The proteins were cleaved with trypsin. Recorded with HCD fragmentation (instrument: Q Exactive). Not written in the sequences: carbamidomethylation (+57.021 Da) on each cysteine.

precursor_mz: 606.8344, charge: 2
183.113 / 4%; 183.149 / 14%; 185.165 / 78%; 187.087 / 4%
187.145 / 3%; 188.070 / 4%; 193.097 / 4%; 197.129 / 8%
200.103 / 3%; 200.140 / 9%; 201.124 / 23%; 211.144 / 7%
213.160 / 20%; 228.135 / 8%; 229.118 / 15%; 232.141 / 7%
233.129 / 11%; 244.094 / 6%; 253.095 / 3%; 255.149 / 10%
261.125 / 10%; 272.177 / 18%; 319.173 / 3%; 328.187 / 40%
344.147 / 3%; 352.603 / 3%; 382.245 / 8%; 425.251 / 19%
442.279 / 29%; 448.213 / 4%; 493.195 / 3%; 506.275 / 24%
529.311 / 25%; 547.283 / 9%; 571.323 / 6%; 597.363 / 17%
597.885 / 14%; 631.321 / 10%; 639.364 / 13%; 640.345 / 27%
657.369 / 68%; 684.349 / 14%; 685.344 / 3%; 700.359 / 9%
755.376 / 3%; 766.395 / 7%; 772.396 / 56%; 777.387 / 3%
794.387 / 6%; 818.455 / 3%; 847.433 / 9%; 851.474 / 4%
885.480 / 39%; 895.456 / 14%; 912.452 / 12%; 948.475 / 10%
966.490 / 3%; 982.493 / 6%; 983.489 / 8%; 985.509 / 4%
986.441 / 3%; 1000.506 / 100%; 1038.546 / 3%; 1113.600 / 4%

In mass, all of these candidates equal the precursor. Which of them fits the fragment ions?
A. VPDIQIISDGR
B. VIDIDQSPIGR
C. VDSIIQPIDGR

VIDIDQSPIGR, candidate B.

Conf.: secure
Fragment ions:
mz,ion
183.15,int. PI-CO
185.17,a2
201.12,int. ID-CO
211.14,int. PI
213.16,b2
229.12,int. ID
232.14,y2
244.09,int. DQ
328.19,b3
344.15,int. DID
425.25,y4-NH3
442.28,y4
529.31,y5
639.36,y6-H2O
640.35,y6-NH3
657.37,y6
755.38,y7-NH3
772.40,y7
885.48,y8
982.49,y9-H2O
983.49,y9-NH3
1000.51,y9
1038.55,b10
1113.60,y10